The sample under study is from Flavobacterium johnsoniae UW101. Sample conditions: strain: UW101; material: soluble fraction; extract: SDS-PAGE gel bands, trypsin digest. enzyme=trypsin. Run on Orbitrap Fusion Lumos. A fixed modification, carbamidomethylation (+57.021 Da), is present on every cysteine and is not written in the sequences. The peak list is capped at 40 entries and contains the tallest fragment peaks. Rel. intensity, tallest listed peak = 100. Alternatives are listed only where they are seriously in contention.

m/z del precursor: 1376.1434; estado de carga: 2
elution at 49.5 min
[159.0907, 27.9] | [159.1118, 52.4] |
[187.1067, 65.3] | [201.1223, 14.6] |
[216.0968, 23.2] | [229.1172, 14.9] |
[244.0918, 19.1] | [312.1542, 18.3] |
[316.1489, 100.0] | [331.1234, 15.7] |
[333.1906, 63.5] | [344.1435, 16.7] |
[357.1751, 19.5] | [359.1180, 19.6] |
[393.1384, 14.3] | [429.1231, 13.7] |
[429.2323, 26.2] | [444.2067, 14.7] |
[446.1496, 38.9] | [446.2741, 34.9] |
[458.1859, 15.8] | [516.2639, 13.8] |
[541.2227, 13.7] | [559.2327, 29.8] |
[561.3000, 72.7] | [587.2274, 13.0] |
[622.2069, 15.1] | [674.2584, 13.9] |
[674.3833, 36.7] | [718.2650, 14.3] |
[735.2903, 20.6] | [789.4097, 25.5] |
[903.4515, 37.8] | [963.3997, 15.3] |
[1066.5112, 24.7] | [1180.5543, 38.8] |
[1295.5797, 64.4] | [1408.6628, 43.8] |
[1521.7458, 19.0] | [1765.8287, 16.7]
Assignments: 333.19 -> y2; 446.27 -> y3; 561.30 -> y4; 674.38 -> y5; 789.41 -> y6; 903.45 -> y7; 1066.51 -> y8; 1180.55 -> y9; 1295.58 -> y10; 1408.66 -> y11; 1521.75 -> y12; 187.11 -> b2; 316.15 -> b3; 429.23 -> b4; 516.26 -> b5; 159.11 -> a2; 201.12 -> int. LS; 216.10 -> int. SQ; 229.12 -> int. VE; 244.09 -> int. QD; 331.12 -> int. SQD; 344.14 -> int. DDI; 357.18 -> int. IDQ; 359.12 -> int. QDD; 393.14 -> int. DNY; 444.21 -> int. LSQD; 446.15 -> int. SQDD; 458.19 -> int. NDID; 159.09 -> immonium W
Sequences that fit:
#1 SVELSQDDIDQLIDNYNDIDLWK [confident, 99%]
Modifications: none | Molecular formula: C120H183N29O45 | Monoisotopic mass: 2750.2923 Da | Error: -7.3 ppm | Matched intensity: 84% | Cleavages seen: 15 of 22 | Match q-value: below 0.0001 | Source protein: GAF domain-containing protein (Fjoh_4927, A5FA41) | Residues: 181-203 | Observed mass: 2750.272 Da | Order not fixed by the main ion series: S1-V2, Q6-Q11, W22-K23